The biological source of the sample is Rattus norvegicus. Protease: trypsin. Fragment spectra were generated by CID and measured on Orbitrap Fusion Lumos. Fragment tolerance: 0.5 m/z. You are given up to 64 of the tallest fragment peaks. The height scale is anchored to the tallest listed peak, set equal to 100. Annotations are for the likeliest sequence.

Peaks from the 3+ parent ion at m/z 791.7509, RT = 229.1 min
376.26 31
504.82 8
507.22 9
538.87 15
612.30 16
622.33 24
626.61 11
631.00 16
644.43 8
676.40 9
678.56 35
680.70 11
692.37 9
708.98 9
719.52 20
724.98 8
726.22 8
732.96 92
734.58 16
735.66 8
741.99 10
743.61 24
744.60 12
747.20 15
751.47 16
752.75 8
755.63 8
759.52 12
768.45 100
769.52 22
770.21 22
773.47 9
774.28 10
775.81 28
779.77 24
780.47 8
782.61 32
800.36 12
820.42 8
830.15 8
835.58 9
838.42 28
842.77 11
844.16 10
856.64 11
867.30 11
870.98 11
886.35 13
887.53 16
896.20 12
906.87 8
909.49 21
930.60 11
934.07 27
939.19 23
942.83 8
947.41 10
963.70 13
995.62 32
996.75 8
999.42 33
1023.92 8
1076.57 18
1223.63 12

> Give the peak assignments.
768.45,b(11)²⁺
732.96,b(10)²⁺
999.42,b(15)²⁺
376.26,y(1)
838.42,y(5)
934.07,b(14)²⁺
622.33,y(3)
909.49,y(6)
1076.57,b(7)
751.47,y(4)
612.30,b(8)²⁺
759.52,b(11)-H2O²⁺
1223.63,b(8)
507.22,y(2)
676.40,b(9)²⁺
820.42,y(5)-H2O

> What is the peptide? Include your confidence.
1. (+229.16)-ELTQVFEFQLASEDMK(+229.16) (very high, 99%)